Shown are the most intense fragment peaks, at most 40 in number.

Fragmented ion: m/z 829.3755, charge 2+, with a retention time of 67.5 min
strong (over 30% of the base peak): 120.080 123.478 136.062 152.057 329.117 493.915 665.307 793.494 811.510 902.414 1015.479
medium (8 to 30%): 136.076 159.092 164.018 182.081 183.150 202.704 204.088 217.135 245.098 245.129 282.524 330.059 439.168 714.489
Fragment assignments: 182.081 -> y1 +Y, 329.117 -> y2 +M(ox), 245.129 -> b2 +FP, 902.414 -> b7, 1015.479 -> b8 +I, 665.307 -> b10(2+) +WQ, 439.168 -> y3-18, 217.135 -> a2, 120.080 -> imm. F, 136.076 -> imm. Y, 159.092 -> imm. W
Best candidate: FPIEYHDIWQM(ox)Y
How sure: 0.90
PTMs: oxidation on M11 | Chemical formula: C80H104N16O21S | Calculated mass: 1656.7283 Da | Intensity explained: 43% | Backbone bonds with an ion: 5 of 11 | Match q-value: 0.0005 | Protein: Ribonucleoside-diphosphate reductase subunit M2 (RRM2, P31350) | Position in protein: 83-94 | Precursor neutral mass: 1656.736 Da

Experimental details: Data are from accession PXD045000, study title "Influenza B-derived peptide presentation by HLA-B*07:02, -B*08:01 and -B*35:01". The sample was obtained from Homo sapiens. The sample: strain: C1R.B*35:01; material: B-lymphoblastoid cells; genotype: transfected with HLA-B*35:01; treatment: uninfected; extract: HLA class I peptides immunopurified with W6/32 antibody; fraction: pool 4. The peptides were measured without protease digestion. Which instrument? Q Exactive.